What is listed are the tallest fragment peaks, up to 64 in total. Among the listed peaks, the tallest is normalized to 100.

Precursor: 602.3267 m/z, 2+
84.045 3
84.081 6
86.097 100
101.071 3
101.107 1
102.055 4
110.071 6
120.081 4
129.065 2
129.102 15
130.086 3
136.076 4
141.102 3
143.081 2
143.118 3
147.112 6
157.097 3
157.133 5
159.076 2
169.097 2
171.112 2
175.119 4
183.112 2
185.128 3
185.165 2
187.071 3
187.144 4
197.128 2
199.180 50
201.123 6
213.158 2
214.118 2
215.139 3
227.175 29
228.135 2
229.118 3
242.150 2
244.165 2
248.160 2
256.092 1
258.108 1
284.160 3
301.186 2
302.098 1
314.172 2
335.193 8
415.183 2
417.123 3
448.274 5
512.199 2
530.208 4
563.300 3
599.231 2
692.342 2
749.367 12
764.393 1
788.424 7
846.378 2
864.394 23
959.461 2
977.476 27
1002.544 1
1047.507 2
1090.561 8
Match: ILIDGEDISTK [almost certain]
Molecular formula: C52H90N12O20 | Error: -0.5 ppm | Explained intensity: 78% | Cleavages seen: 10 of 10 | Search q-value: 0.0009 | Precursor neutral mass: 1202.639 Da | Order not shown by the fragments: none
Annotation: 147.112 y1, 248.160 y2, 335.193 y3, 448.274 y4, 563.300 y5, 692.342 y6, 749.367 y7, 864.394 y8, 977.476 y9, 1090.561 y10, 227.175 b2, 129.102 y1-H2O, 130.086 y1-NH3, 846.378 y8-H2O, 959.461 y9-H2O, 199.180 a2, 159.076 GE-CO internal, 183.112 IS-H2O internal, 187.071 GE internal, 201.123 IS internal, 229.118 ID internal, 302.098 DGE internal, 415.183 IDGE internal, 417.123 DGED internal, 84.045 E-H2O immonium, 84.081 K-NH3 immonium, 86.097 L/I immonium, 101.107 K immonium, 102.055 E immonium

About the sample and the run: Species listed for the study: Anaerostipes caccae and Pseudoramibacter alactolyticus. Sample conditions: material: cells; time: mid-exponential phase. The protein sample was treated with trypsin for digestion. Acquisition: HCD on Q Exactive.